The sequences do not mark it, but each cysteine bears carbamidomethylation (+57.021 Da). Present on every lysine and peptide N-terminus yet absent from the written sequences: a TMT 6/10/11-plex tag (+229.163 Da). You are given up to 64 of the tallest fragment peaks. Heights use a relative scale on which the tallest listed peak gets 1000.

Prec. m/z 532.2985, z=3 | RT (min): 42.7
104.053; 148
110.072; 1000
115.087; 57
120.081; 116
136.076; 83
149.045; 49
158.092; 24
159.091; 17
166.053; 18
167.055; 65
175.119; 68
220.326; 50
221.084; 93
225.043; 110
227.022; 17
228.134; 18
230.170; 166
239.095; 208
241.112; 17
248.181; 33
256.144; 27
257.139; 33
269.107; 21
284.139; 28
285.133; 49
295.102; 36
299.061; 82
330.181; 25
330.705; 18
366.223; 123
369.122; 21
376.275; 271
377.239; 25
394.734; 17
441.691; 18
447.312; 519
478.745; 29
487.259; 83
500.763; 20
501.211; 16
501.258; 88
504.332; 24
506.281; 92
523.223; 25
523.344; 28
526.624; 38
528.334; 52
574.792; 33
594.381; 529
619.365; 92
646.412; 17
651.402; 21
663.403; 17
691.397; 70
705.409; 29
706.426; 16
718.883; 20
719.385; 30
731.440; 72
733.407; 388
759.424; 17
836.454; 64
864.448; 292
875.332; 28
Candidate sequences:
* FELNMHFAK (confidence 0.99)
PTMs: only the fixed ones
Chemical formula: C69[13C]8H117N15[15N]2O17S
Theoretical neutral mass: 1593.8743 Da
Precursor error: -0.4 ppm
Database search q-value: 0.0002
Precursor neutral mass: 1593.874 Da
Order taken from the database: none
Fragment annotation: 104.053 M immonium, 110.072 H immonium, 120.081 F immonium, 228.134 int(LN), 230.170 tag ion, 241.112 int(MH-CO), 257.139 int(HF-CO), 269.107 int(MH), 285.133 int(HF), 366.223 y4²⁺, 376.275 y1, 377.239 b1, 447.312 y2, 501.258 b6²⁺, 506.281 b2, 526.624 p-NH3³⁺, 574.792 b7²⁺, 594.381 y3, 619.365 b3, 705.409 a4, 731.440 y4, 733.407 b4, 836.454 a5, 864.448 b5

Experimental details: organism=Oceanidesulfovibrio marinus. Sample conditions: run type: fraction series; strain: CS1; material: cells. The protease here was trypsin. Measured on Q Exactive Plus (HCD).